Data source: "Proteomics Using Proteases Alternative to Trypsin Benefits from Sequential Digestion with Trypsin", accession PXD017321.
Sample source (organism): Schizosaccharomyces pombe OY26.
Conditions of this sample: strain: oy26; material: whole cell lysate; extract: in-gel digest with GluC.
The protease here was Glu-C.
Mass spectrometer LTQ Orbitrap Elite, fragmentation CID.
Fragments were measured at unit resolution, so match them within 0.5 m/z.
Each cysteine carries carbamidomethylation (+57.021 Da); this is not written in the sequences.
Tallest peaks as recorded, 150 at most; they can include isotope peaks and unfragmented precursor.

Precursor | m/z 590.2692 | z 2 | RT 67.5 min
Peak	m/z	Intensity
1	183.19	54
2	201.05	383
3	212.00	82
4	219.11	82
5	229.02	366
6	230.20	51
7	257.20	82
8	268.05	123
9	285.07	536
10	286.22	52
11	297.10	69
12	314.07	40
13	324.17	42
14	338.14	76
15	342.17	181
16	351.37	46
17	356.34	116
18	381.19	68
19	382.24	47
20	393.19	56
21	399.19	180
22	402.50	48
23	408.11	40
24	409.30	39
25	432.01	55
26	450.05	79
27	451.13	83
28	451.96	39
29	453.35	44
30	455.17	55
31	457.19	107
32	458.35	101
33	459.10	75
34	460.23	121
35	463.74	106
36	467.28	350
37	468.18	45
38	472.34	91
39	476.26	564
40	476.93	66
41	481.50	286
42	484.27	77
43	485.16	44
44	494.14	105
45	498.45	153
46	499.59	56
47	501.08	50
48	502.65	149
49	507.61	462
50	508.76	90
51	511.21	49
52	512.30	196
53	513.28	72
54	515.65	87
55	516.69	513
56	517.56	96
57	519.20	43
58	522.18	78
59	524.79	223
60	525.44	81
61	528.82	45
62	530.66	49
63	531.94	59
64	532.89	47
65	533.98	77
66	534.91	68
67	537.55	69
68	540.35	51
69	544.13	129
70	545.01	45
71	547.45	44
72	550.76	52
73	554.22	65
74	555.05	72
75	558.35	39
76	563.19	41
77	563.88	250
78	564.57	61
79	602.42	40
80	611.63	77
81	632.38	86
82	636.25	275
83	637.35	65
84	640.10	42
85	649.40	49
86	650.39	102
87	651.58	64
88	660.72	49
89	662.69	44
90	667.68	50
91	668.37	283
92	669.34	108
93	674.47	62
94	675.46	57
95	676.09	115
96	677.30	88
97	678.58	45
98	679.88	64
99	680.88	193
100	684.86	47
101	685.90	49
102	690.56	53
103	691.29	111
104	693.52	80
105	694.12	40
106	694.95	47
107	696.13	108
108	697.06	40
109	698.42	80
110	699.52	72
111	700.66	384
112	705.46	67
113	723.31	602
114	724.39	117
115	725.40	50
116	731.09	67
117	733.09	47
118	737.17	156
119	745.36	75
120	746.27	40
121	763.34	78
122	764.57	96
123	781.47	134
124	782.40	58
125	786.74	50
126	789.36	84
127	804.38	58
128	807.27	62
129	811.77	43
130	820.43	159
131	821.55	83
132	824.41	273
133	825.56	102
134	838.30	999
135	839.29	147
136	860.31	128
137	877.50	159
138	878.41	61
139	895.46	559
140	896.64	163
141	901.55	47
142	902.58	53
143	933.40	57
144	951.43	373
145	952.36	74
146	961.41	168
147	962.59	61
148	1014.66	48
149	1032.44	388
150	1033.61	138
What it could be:
#1 DLLDSCRTAE (high)
PTMs: only the fixed ones
Formula: C46H78N14O20S
Monoisotopic mass: 1178.5238 Da
Error: +0.1 ppm
Cleavages seen: 8 of 9
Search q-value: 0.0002
Source protein: Amidophosphoribosyltransferase (ade4, P41390)
Taxon: Schizosaccharomyces pombe
Neutral mass: 1178.524 Da
Ions assigned: 201.05 (a2); 219.11 (y2); 229.02 (b2); 324.17 (b3-H2O); 342.17 (b3); 457.19 (b4); 476.26 (y4); 516.69 (b9++); 636.25 (y5); 637.35 (y5 iso1); 723.31 (y6); 724.39 (y6 iso1); 838.30 (y7); 839.29 (y7 iso1); 860.31 (b7); 951.43 (y8); 952.36 (y8 iso1); 961.41 (b8); 962.59 (b8 iso1); 1032.44 (b9); 1033.61 (b9 iso1)